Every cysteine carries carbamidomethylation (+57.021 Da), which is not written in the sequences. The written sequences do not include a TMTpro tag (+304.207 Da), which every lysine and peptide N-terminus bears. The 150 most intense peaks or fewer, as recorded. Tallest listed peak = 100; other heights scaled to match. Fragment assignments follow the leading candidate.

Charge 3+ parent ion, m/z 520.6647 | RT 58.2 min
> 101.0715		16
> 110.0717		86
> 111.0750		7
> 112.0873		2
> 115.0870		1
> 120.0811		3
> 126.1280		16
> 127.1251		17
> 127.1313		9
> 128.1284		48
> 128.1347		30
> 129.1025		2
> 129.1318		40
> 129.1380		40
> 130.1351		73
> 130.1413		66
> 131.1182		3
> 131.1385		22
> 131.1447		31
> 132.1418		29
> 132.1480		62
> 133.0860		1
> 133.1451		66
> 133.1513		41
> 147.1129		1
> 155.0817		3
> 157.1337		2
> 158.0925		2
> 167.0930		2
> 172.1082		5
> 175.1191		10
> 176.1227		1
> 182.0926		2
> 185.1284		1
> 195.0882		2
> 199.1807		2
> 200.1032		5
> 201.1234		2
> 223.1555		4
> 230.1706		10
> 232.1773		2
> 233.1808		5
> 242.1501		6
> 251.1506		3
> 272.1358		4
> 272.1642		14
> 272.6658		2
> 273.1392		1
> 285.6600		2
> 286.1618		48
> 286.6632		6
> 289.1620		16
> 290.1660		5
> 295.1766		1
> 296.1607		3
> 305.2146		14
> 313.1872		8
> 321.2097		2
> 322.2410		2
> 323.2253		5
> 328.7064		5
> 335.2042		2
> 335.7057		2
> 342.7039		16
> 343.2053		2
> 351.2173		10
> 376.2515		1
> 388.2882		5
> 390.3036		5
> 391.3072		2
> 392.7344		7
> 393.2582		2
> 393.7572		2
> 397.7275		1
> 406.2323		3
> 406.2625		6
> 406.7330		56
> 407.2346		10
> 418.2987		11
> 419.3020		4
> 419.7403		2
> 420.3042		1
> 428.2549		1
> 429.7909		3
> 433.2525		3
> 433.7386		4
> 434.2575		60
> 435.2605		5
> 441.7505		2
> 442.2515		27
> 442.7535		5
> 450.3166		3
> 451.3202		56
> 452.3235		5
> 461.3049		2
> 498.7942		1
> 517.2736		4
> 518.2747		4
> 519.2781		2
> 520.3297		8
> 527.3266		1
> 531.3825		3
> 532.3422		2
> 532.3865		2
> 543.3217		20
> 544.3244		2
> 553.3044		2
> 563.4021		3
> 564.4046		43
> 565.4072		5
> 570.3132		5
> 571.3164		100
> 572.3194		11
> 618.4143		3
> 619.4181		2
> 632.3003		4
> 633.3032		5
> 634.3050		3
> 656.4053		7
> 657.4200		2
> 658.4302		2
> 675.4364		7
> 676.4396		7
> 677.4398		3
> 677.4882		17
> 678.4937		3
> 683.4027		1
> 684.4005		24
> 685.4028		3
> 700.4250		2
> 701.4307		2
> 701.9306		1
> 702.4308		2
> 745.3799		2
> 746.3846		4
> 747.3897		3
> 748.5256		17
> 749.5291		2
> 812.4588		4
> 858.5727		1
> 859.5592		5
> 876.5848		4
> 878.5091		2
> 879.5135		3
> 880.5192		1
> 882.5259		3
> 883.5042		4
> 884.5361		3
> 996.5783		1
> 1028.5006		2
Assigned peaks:
m/z 571.32: b2
m/z 110.07: Imm-H
m/z 130.14: reporter ion
m/z 130.14: reporter ion
m/z 133.15: reporter ion
m/z 132.15: reporter ion
m/z 434.26: b1
m/z 451.32: y1
m/z 406.73: b4^2+
m/z 286.16: b2^2+
m/z 128.13: reporter ion
m/z 564.40: y2
m/z 133.15: reporter ion
m/z 129.13: reporter ion
m/z 129.14: reporter ion
m/z 131.14: reporter ion
m/z 128.13: reporter ion
m/z 132.14: reporter ion
m/z 442.25: b5^2+
m/z 684.40: b3
m/z 131.14: reporter ion
m/z 543.32: a2
m/z 127.13: reporter ion
m/z 748.53: y4
m/z 677.49: y3
m/z 126.13: reporter ion
m/z 101.07: Imm-Q
m/z 342.70: b3^2+
m/z 305.21: whole tag
m/z 572.32: b2 M+1
m/z 407.23: b4^2+ M+1
m/z 127.13: reporter ion
m/z 313.19: internal IQA
m/z 111.08: Imm-H M+1
m/z 656.41: a3
m/z 242.15: internal IQ
m/z 286.66: b2^2+ M+1
m/z 406.26: a1
m/z 200.10: internal QA
m/z 565.41: y2 M+1
m/z 442.75: b5^2+ M+1
m/z 172.11: internal QA-CO
m/z 452.32: y1 M+1
m/z 859.56: y5-NH3
m/z 435.26: b1 M+1
m/z 433.74: b5-NH3^2+
m/z 876.58: y5
m/z 812.46: b4
m/z 883.50: b5
m/z 223.16: internal HI-CO
m/z 685.40: b3 M+1
m/z 251.15: internal HI
m/z 678.49: y3 M+1
m/z 157.13: internal AL-CO
m/z 544.32: a2 M+1
m/z 553.30: b2-H2O
m/z 749.53: y4 M+1
m/z 343.21: b3^2+ M+1
m/z 185.13: internal AL
m/z 996.58: b6
m/z 397.73: b4-H2O^2+
m/z 498.79: b6^2+
Potential peptides:
  EHIQALLK (near certain)
Bonds covered: 7 of 7
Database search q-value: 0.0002
From protein: Sestrin-2 (SESN2, P58004)
Protein positions: 176-183
Neutral mass: 1558.972 Da
Another precursor seems to contribute: IISGHIDLDNR (3+, m/z 519.63): y1 175.12, y2 289.16, y4 517.27, b2 531.38, b3 618.41, y5 632.30, b4 675.44, y6 745.38

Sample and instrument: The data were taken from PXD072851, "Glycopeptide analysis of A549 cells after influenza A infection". Host proteins cross-linked to influenza A haemagglutinin were knocked down by siRNA in A549 cells, and the effect on the host proteome and on haemagglutinin glycosylation after infection was measured. Full proteome and glycopeptide-enriched samples were TMT-labelled, pooled and pre-fractionated before LC-MS/MS; these runs are full-proteome fractions of one TMT set. Experimental condition: organism: Homo sapiens; influenza A virus; strain: A549; material: cells; fraction: F14. Digestion: trypsin. Precursors were fragmented using HCD.